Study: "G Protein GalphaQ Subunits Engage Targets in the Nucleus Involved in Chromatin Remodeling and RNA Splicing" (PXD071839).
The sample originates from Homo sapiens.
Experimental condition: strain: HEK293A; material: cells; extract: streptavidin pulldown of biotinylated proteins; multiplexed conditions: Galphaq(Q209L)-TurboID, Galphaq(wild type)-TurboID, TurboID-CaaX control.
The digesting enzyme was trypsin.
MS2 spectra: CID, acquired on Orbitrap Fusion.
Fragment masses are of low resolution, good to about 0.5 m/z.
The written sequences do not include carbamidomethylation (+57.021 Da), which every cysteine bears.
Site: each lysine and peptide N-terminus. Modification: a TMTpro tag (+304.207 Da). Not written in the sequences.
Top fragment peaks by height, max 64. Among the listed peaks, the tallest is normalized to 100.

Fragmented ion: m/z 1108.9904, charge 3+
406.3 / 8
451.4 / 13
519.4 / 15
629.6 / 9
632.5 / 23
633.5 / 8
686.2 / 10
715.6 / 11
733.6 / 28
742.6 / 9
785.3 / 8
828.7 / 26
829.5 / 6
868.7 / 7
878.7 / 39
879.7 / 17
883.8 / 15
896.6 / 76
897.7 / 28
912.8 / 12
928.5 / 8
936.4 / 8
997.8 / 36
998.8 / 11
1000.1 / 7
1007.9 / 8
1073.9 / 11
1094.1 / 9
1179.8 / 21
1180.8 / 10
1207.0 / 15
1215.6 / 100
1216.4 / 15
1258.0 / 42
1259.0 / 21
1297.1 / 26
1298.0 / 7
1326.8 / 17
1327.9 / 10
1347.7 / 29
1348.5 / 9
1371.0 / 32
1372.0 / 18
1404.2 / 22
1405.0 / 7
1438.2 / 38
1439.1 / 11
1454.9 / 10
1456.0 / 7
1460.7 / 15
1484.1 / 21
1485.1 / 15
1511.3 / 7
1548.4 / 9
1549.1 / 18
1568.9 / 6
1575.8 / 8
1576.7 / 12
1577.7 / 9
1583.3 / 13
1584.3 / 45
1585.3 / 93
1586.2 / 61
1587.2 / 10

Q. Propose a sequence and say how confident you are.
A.
#1 TIITYPWFQNSSVILFLNKK - very strong

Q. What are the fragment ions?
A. 406.3 b1 | 451.4 y1 | 519.4 b2 | 629.6 y5 2+ | 632.5 b3 | 633.5 b3 isotope | 686.2 y6 2+ | 715.6 b4-H2O | 733.6 b4 | 742.6 y7 2+ | 785.3 b10 2+ | 828.7 b11 2+ | 868.7 a5 | 878.7 b5-H2O or y10 2+ | 883.8 y2 | 896.6 b5 | 897.7 b5 isotope | 912.8 b13-H2O 2+ | 997.8 y3 | 998.8 y3 isotope | 1000.1 y12 2+ | 1073.9 y13 2+ | 1179.8 b7 | 1180.8 b7 isotope | 1215.6 y15 2+ | 1258.0 y5 | 1259.0 y5 isotope | 1297.1 y16 2+ | 1326.8 b8 | 1327.9 b8 isotope | 1347.7 y17 2+ | 1371.0 y6 | 1372.0 y6 isotope | 1404.2 y18 2+ | 1438.2 b19 2+ | 1454.9 b9 | 1456.0 b9 isotope | 1460.7 y19 2+ | 1484.1 y7 | 1485.1 y7 isotope | 1568.9 b10 | 1583.3 y8

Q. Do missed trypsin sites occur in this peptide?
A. Yes; the enzyme missed 1, after K19.

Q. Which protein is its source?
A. Guanine nucleotide-binding protein subunit alpha-11 (GNA11, P29992), residues 257 to 276; it is shared, with other genes numbering 1.

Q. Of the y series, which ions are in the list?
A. y1, y2, y3, y5, y6, y7, y8, y12, y13, y15, y16, y17, y18 and y19.